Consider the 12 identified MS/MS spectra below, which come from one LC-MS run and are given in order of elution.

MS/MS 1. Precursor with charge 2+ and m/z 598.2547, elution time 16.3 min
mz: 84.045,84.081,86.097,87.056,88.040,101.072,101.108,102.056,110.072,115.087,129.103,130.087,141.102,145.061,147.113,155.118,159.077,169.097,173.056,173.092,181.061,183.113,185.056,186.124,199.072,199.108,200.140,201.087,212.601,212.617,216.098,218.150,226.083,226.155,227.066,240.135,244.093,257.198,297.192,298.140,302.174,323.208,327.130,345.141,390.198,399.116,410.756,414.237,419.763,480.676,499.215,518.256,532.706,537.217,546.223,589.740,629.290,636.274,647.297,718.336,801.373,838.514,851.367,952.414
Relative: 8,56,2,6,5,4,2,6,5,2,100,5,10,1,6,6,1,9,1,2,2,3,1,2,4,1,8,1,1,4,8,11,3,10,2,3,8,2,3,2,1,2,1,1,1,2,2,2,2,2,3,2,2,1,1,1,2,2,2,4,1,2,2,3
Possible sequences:
1. NETSQHHDDL (probable, 90%)
Molecular formula: C47H70N16O21; Cleavages seen: 5 of 9
Annotated peaks:
y4: 499.215
y5 +H: 636.274
y7 +SQ: 851.367
y8 +T: 952.414
b2 +NE: 244.093
b3 +T: 345.141
b9++: 532.706
b2-H2O: 226.083
b2-NH3: 227.066
b3-H2O: 327.130
a1: 87.056
a2: 216.098
precursor-NH3++: 589.740
imm E-H2O: 84.045
imm L/I: 86.097
imm D: 88.040
imm Q: 101.072
imm E: 102.056
imm H: 110.072

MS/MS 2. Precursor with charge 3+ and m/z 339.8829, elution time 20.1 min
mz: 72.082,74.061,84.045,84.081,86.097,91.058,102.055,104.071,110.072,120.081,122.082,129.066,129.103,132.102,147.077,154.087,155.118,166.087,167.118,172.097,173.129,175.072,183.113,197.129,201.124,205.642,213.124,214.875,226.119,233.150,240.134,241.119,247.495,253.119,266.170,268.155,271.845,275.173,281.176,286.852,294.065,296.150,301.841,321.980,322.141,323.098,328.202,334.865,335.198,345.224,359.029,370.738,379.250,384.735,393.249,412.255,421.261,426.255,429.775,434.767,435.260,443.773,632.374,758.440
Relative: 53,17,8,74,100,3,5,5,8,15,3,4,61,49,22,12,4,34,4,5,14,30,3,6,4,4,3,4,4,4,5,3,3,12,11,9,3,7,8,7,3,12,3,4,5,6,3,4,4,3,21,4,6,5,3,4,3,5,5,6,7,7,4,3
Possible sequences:
1. KEKAKTVTL (probable, 85%)
2. something unlisted (unlikely, 15%)
Molecular formula: C45H84N12O14; Cleavages seen: 2 of 8
Annotated peaks:
y1 +L: 132.102
y2 +T: 233.150
b7++: 393.249
b8++ +T: 443.773
b2-H2O: 240.134
b2-NH3: 241.119
b6-NH3++: 335.198
b7-NH3++: 384.735
b8-H2O++: 434.767
b8-NH3++: 435.260
imm V: 72.082
imm T: 74.061
imm E-H2O: 84.045
imm K-NH3: 84.081
imm L/I: 86.097
imm E: 102.055

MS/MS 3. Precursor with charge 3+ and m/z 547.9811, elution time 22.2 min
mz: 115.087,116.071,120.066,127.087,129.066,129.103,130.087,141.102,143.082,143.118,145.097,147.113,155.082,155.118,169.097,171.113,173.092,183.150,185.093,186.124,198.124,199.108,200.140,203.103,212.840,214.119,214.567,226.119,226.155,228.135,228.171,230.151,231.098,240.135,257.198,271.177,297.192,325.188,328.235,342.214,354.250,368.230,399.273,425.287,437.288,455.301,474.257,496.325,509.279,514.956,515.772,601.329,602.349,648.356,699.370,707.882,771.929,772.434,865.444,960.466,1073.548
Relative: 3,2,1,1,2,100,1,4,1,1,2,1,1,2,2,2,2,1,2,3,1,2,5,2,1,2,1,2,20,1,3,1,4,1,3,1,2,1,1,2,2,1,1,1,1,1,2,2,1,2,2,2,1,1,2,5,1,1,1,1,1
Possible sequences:
1. VKNVKLNEDKPKET (probable, 90%)
Molecular formula: C71H124N20O24; Cleavages seen: 9 of 13
Annotated peaks:
y1 +T: 120.066
y4 +PKE: 474.257
y5 +K: 602.349
y8 +NED: 960.466
y9 +L: 1073.548
y10++ +K: 601.329
y12++ +NV: 707.882
y13++ +K: 771.929
y13+++: 514.956
b2 +VK: 228.171
b3 +N: 342.214
y2-H2O: 231.098
y6-H2O: 699.370
b3-NH3: 325.188
y13++ isotope: 772.434

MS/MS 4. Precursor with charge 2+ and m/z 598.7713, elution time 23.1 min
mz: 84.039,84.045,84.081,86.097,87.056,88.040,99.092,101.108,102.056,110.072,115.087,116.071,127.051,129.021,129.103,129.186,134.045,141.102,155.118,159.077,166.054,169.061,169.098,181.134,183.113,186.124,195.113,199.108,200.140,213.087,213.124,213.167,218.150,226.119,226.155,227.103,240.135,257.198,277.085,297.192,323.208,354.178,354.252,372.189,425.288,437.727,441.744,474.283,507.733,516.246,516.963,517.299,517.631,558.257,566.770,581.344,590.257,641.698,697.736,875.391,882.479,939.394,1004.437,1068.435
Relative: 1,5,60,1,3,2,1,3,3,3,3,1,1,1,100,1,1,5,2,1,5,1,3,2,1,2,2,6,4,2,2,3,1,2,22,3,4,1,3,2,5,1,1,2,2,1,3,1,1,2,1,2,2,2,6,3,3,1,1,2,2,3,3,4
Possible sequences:
1. KEEERMVEM[Oxidation] (probable, 90%)
Molecular formula: C47H81N13O19S2; Cleavages seen: 3 of 8
Annotated peaks:
y1 +M[Oxidation]: 166.054
y7: 939.394
y8 +E: 1068.435
b8++: 516.246
y2-H2O: 277.085
y7-CH4SO: 875.391
y8-CH4SO: 1004.437
b2-H2O: 240.135
b8-NH3++: 507.733
a1: 101.108
precursor-CH4SO++: 566.770
precursor-NH3++: 590.257
imm E-H2O: 84.045
imm K-NH3: 84.081
imm E: 102.056

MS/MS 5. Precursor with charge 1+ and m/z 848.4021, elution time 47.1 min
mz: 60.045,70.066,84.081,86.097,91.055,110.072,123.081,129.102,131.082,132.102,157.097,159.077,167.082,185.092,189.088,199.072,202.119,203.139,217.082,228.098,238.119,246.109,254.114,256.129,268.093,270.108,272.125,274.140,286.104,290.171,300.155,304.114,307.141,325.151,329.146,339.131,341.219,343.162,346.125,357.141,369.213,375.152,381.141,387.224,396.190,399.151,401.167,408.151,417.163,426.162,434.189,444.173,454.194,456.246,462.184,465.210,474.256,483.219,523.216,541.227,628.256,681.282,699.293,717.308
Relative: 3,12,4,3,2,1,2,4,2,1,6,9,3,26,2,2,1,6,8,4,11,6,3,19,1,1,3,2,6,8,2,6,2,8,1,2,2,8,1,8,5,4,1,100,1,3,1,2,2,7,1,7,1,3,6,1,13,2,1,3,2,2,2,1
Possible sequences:
1. SESASPSAL (confident, 99%)
Molecular formula: C34H57N9O16; Cleavages seen: 7 of 8
Annotated peaks:
y1 +L: 132.102
y2 +A: 203.139
y3 +S: 290.171
y4 +P: 387.224
y5 +S: 474.256
b2 +SE: 217.082
b3 +S: 304.114
b4 +A: 375.152
b5 +S: 462.184
b8 +PSA: 717.308
y4-H2O: 369.213
y5-H2O: 456.246
b4-H2O: 357.141
b5-H2O: 444.173
b6-H2O: 541.227
b7-H2O: 628.256
b8-H2O: 699.293
a1: 60.045
a2: 189.088
a5: 434.189
int SA-CO: 131.082
int SP-CO: 157.097
int SA: 159.077
int SP-H2O: 167.082
int SP: 185.092
int SAS-H2O: 228.098
int ASP-H2O: 238.119
int SAS: 246.109
int SPS-H2O: 254.114
int ASP: 256.129
int SPS: 272.125
int SASP: 343.162
imm P: 70.066
imm L/I: 86.097

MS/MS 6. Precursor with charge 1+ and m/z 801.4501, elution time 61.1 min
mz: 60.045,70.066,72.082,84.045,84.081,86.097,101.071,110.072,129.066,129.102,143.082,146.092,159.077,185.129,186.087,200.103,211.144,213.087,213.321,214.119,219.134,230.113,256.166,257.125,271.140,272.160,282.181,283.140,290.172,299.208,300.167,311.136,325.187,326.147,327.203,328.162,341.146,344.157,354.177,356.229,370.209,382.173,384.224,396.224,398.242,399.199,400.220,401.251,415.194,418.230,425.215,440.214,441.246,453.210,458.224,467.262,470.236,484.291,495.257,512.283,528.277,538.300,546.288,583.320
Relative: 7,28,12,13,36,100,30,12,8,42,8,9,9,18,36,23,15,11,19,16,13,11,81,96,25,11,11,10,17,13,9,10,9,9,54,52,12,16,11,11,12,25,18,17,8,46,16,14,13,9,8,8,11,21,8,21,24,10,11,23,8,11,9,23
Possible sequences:
1. AAIAGQASL (confident, 99%)
Molecular formula: C34H60N10O12; Cleavages seen: 6 of 8
Annotated peaks:
y2 +SL: 219.134
y3 +A: 290.172
y4 +Q: 418.230
y6 +AG: 546.288
b2 +AA: 143.082
b3 +I: 256.166
b4 +A: 327.203
b5 +G: 384.224
b6 +Q: 512.283
b7 +A: 583.320
y3-H2O: 272.160
y4-H2O: 400.220
y5-NH3: 458.224
y6-H2O: 528.277
b6-NH3: 495.257
a4: 299.208
a5: 356.229
a6: 484.291
int AGQ: 257.125
int AGQA: 328.162
int GQAS: 344.157
int IAGQ: 370.209
imm S: 60.045
imm Q-NH3: 84.045
imm L/I: 86.097
imm Q: 101.071

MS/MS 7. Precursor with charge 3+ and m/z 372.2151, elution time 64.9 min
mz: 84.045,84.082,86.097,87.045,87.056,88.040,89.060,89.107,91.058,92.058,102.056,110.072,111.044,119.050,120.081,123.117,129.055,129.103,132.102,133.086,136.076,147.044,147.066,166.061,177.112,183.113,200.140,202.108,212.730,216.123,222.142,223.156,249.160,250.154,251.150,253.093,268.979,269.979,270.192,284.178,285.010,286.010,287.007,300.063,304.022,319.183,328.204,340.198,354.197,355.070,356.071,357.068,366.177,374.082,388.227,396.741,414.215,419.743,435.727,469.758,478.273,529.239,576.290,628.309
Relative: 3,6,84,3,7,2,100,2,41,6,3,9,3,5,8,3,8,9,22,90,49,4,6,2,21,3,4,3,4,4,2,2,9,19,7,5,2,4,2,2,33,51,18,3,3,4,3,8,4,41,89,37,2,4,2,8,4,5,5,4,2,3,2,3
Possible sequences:
1. YLHDVKNIL (confident, 99%)
Molecular formula: C52H83N13O14; Cleavages seen: 6 of 8
Annotated peaks:
y1 +L: 132.102
y7++: 419.743
b3 +YLH: 414.215
b4 +D: 529.239
b5 +V: 628.309
b7++ +KN: 435.727
a2: 249.160
int LHD: 366.177
imm K-NH3: 84.082
imm L/I: 86.097
imm N: 87.056
imm D: 88.040
imm H: 110.072
imm Y: 136.076

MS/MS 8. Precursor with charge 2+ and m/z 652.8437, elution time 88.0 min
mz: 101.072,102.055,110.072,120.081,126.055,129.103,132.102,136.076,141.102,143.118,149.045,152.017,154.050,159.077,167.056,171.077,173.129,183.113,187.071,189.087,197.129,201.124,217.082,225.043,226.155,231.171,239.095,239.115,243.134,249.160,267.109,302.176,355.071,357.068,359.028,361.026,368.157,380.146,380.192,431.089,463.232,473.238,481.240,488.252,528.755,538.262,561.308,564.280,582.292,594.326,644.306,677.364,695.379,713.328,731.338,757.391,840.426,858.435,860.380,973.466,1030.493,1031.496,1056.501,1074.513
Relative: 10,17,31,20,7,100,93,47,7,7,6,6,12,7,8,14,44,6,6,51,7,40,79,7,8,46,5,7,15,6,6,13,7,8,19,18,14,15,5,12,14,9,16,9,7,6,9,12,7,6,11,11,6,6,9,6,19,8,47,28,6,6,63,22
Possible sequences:
1. SEYITHEITVL (confident, 99%)
Molecular formula: C59H93N13O20; Cleavages seen: 7 of 10
Annotated peaks:
y1 +L: 132.102
y2 +V: 231.171
b2 +SE: 217.082
b3 +Y: 380.146
b6 +ITH: 731.338
b7 +E: 860.380
b8 +I: 973.466
b9 +T: 1074.513
b6-H2O: 713.328
b9-H2O: 1056.501
b9-H2O++: 528.755
a2: 189.087
int TV-CO: 173.129
int TV-H2O: 183.113
int TV: 201.124
int TH: 239.115
int EI: 243.134
int HE: 267.109
int THE: 368.157
int HEI: 380.192
int ITHE: 481.240
imm E: 102.055
imm H: 110.072
imm Y: 136.076

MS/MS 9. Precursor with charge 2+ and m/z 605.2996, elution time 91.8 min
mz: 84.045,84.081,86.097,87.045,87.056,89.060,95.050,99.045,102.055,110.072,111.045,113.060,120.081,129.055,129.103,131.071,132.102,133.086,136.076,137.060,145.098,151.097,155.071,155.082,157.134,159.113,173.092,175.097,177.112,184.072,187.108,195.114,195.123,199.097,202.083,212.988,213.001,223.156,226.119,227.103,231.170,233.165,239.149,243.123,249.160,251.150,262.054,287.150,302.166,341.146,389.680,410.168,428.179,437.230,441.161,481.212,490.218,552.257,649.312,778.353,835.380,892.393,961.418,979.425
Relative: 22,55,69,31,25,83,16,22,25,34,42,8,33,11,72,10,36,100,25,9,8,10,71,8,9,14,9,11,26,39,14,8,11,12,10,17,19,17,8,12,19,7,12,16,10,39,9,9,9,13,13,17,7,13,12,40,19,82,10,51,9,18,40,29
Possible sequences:
1. HLWDPENSVL (confident, 99%)
Molecular formula: C55H80N14O17; Cleavages seen: 8 of 9
Annotated peaks:
y1 +L: 132.102
y2 +V: 231.170
b2 +HL: 251.150
b3 +W: 437.230
b4 +D: 552.257
b5 +P: 649.312
b6 +E: 778.353
b6++: 389.680
b7 +N: 892.393
b8 +S: 979.425
b8++: 490.218
b8-H2O: 961.418
b8-H2O++: 481.212
a2: 223.156
int PEN: 341.146
int PENS: 428.179
imm E-H2O: 84.045
imm L/I: 86.097
imm N: 87.056
imm E: 102.055
imm H: 110.072

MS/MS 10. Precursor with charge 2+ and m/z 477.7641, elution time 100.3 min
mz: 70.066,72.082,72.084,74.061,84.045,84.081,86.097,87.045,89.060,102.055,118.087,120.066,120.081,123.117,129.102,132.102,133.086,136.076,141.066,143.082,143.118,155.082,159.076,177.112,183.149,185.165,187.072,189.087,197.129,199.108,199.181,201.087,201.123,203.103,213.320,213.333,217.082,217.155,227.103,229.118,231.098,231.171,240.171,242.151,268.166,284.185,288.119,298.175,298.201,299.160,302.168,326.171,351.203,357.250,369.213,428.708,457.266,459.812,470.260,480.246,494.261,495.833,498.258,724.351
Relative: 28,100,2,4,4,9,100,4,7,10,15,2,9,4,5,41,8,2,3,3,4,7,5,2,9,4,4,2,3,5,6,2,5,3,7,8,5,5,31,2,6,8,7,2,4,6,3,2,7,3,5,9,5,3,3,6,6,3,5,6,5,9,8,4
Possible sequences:
1. TEGPIPEVL (confident, 98%)
Molecular formula: C43H71N9O15; Cleavages seen: 5 of 8
Annotated peaks:
y1 +L: 132.102
y2 +V: 231.171
y4 +PE: 457.266
b2 +TE: 231.098
b3 +G: 288.119
b5 +PI: 498.258
b7 +PE: 724.351
b5-H2O: 480.246
a1: 74.061
a2: 203.103
a5: 470.260
int GP: 155.082
int EG-CO: 159.076
int EG: 187.072
int PE-CO: 199.108
int EV-CO: 201.123
int PE: 227.103
int EV: 229.118
int GPI: 268.166
int PEV: 326.171
imm P: 70.066
imm V: 72.082
imm E-H2O: 84.045
imm L/I: 86.097
imm E: 102.055

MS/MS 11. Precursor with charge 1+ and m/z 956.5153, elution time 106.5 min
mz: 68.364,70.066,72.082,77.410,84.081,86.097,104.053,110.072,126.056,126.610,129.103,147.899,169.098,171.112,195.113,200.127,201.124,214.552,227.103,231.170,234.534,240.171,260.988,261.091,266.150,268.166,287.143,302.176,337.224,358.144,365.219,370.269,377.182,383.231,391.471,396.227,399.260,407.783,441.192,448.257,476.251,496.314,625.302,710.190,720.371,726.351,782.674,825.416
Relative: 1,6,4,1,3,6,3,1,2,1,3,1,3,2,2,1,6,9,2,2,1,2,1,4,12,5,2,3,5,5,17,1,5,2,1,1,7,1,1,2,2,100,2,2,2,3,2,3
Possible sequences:
1. SLMEPPAVL (probable, 95%)
Molecular formula: C43H73N9O13S; Cleavages seen: 5 of 8
Annotated peaks:
y2 +VL: 231.170
y4 +PA: 399.260
y5 +P: 496.314
b2 +SL: 201.124
b7: 726.351
b8 +V: 825.416
int PA: 169.098
int AV: 171.112
int PP: 195.113
int EP: 227.103
int ME: 261.091
int PPA: 266.150
int PAV: 268.166
int MEP: 358.144
int PPAV: 365.219
imm P: 70.066
imm V: 72.082
imm L/I: 86.097
imm M: 104.053

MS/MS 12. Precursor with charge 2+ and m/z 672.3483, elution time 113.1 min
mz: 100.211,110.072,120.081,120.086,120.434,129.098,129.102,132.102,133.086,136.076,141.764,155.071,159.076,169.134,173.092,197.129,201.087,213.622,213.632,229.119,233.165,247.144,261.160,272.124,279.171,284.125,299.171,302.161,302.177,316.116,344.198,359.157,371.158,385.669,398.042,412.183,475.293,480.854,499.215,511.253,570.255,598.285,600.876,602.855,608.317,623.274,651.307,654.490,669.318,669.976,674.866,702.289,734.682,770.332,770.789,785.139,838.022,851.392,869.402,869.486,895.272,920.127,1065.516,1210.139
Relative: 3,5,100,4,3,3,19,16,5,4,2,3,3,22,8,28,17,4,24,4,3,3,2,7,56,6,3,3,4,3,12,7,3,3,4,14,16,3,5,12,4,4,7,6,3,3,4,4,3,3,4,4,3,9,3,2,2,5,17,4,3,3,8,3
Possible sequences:
1. AEASPDAQVPVFL (confident, 99%)
Molecular formula: C61H94N14O20; Cleavages seen: 7 of 12
Annotated peaks:
y1 +L: 132.102
y2 +F: 279.171
y4 +PV: 475.293
b2 +AE: 201.087
b3 +A: 272.124
b4 +S: 359.157
b8: 770.332
b9 +V: 869.402
b11 +PV: 1065.516
y2-H2O: 261.160
b9-H2O: 851.392
a2: 173.092
int AS: 159.076
int VP-CO: 169.134
int VP: 197.129
int VF: 247.144
int PDA: 284.125
int AQV: 299.171
int PVF: 344.198
int ASPD: 371.158
int PDAQ: 412.183
int PDAQV: 511.253
imm F: 120.081

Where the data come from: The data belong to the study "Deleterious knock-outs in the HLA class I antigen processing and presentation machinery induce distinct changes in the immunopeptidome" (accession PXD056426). The sample derives from Homo sapiens. Sample details: strain: HAP1; material: cultured cells; extract: HLA class I immunopeptides (W6/32 immunoprecipitation). Enzyme: none (no digestion step). Data were collected with HCD fragmentation on Q Exactive HF.